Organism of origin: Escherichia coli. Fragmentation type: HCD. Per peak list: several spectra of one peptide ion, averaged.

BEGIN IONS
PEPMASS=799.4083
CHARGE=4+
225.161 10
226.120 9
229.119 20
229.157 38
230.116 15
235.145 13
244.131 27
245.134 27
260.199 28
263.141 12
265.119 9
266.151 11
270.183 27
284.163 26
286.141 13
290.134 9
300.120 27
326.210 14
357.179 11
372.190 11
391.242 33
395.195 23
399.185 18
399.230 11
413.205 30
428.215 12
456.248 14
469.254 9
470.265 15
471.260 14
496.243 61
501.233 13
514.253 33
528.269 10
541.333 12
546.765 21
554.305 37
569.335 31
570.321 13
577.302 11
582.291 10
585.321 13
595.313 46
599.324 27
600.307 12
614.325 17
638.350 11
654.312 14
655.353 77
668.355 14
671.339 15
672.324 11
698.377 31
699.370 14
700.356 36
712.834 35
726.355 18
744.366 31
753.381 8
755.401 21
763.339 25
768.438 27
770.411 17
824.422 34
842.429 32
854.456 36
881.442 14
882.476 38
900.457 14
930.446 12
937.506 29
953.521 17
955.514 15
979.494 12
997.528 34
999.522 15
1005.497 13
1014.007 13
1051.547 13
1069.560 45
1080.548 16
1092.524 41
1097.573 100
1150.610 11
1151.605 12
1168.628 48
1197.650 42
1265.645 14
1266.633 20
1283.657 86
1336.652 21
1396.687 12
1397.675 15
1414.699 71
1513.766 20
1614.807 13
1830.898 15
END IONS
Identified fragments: 260.199 is y2, 391.242 is y3, 554.305 is y4, 655.353 is y5, 768.438 is y6, 882.476 is y7, 1097.573 is y9, 1283.657 is y10, 1414.699 is y11, 1513.766 is y12, 1614.807 is y13, 1830.898 is y15, 1014.007 is y17²⁺, 270.183 is b3, 399.230 is b4, 456.248 is b5, 569.335 is b6, 698.377 is b7, 755.401 is b8, 842.429 is b9, 955.514 is b10, 1069.560 is b11, 1168.628 is b12, 979.494 is y8-NH3, 1080.548 is y9-NH3, 1266.633 is y10-NH3, 1396.687 is y11-H2O, 1397.675 is y11-NH3, 1005.497 is y17-NH3²⁺, 824.422 is b9-H2O, 937.506 is b10-H2O, 1051.547 is b11-H2O, 1150.610 is b12-H2O, 1151.605 is b12-NH3, 541.333 is a6, 229.119 is internal-VE, 245.134 is internal-ML, 265.119 is internal-TY, 266.151 is internal-PVS-H2O, 284.163 is internal-PVS, 286.141 is internal-VEG, 357.179 is internal-GLEG, 372.190 is internal-GSLN, 413.205 is internal-PVSE, 514.253 is internal-PVSET, 699.370 is b7 isotope
Hits:
#1 AVVEGLEGSLNVPVSETVMWTNNITYMLK - 99%
Modified residues: none
Monoisotopic mass: 3193.6039 Da
Intensity explained: 55%